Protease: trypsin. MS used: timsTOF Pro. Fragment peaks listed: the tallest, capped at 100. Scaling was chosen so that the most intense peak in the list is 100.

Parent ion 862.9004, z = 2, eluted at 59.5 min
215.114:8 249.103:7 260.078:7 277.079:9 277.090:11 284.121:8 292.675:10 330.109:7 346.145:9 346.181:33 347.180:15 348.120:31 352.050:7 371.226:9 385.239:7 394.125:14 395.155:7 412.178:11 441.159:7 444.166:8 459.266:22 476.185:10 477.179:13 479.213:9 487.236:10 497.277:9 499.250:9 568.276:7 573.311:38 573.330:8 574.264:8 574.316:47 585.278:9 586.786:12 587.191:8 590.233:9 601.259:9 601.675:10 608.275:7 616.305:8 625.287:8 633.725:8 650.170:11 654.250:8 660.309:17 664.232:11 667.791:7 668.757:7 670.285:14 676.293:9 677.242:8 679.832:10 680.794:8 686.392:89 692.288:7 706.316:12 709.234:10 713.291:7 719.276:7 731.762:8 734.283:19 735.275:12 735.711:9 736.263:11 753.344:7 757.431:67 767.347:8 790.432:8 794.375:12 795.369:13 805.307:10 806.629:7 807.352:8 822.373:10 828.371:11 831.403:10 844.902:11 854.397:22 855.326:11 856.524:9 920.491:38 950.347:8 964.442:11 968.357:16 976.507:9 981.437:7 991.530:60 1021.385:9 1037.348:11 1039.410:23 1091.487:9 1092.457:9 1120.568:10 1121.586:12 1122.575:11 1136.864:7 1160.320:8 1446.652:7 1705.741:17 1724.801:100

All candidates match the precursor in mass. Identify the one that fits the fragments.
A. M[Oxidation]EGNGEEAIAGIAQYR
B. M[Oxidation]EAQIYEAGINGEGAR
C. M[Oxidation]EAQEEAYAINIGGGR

Candidate C, M[Oxidation]EAQEEAYAINIGGGR. Totals of matched b and y ions: 1 for A, 4 for B and 14 for C.

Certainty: high
Peak assignments: y7 at 686.392; y8 at 757.431; y10 at 991.530; y6 at 573.311; y9 at 920.491; y4 at 346.181; b3 at 348.120; b9 at 1039.410; prec-NH3(2+) at 854.397; y5 at 459.266; b8 at 968.357; b2 at 277.090; y11 at 1120.568; b4 at 476.185; b7 at 805.307; b9-H2O at 1021.385; y2-NH3 at 215.114; b8-H2O at 950.347; y12-H2O(2+) at 616.305; b3-H2O at 330.109